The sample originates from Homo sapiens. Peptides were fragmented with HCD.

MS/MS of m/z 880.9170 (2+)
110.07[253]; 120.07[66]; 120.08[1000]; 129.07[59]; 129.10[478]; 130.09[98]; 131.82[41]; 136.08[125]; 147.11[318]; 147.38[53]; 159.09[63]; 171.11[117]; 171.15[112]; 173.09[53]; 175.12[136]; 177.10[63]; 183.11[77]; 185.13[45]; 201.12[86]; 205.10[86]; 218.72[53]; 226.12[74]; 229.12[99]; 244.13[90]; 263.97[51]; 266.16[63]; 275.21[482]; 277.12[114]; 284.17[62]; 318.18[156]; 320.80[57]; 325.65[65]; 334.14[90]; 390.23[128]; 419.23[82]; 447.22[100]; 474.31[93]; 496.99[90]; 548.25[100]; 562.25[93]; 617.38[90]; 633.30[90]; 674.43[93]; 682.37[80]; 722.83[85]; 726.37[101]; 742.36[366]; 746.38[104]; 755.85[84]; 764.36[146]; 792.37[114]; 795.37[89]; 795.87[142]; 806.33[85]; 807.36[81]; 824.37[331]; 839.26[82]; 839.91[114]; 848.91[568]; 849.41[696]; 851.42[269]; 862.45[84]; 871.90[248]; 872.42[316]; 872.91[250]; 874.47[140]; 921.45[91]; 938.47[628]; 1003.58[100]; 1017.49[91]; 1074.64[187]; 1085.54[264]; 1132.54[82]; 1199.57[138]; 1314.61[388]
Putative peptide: LGFEDNFSSM[+15.9949]NLDKK
Conf.: 99%
Chemical formula: C76H117N19O27S
Calculated mass: 1759.8087 Da
Mass error: +6.1 ppm
Share of listed intensity explained: 62%
Bond coverage: 11 of 14
Measured neutral mass: 1759.819 Da
Residues whose order the peaks leave open: S9-L12
Explained peaks:
y1: 147.11
y2: 275.21
y3: 390.23
y7: 851.42
y8: 938.47
y9: 1085.54
y10: 1199.57
y11: 1314.61
y13++: 795.87
y14++: 824.37
b2: 171.11
b3: 318.18
b4: 447.22
b5: 562.25
y1-H2O: 129.10
y1-NH3: 130.09
y6-H2O: 746.38
y14-CH4SO++: 792.37
b7-NH3: 806.33
a4: 419.23
parent-CH4SO++: 848.91
parent-H2O++: 871.90
internal-GF-CO: 177.10
internal-LD-CO: 201.12
internal-GF: 205.10
internal-LD: 229.12
internal-DK: 244.13
internal-FE: 277.12
imm. F: 120.08
parent-CH4SO++ isotope: 849.41